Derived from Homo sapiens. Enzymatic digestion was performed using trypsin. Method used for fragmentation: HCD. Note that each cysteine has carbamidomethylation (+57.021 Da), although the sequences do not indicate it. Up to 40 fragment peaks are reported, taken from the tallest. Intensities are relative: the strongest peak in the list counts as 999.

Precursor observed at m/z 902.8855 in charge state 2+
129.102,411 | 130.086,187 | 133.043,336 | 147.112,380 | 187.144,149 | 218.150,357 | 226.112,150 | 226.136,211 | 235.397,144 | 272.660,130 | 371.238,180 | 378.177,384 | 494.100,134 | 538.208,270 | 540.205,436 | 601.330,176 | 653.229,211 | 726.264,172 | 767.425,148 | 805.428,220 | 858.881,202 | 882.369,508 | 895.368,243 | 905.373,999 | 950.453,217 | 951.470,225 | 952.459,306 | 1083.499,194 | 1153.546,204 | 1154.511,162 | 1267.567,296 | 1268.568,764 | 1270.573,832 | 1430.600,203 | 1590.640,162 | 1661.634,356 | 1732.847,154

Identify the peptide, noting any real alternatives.
TLRETYGEMADCCAK
ID confidence: confident, 99%

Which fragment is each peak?
129.102 -> y_1-H2O; 130.086 -> y_1-NH3; 133.043 -> immonium C(cam); 147.112 -> y_1; 187.144 -> a_2; 218.150 -> y_2; 371.238 -> b_3; 378.177 -> y_3; 538.208 -> y_4; 601.330 -> b_5; 653.229 -> y_5; 950.453 -> b_8; 1267.567 -> b_11; 1590.640 -> y_13

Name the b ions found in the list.
b3, b5, b8 and b11.

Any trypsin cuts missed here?
No cut occurred after R3, so the count is 1.

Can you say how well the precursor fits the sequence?
theoretical_mz=902.8868; error=-1.4 ppm.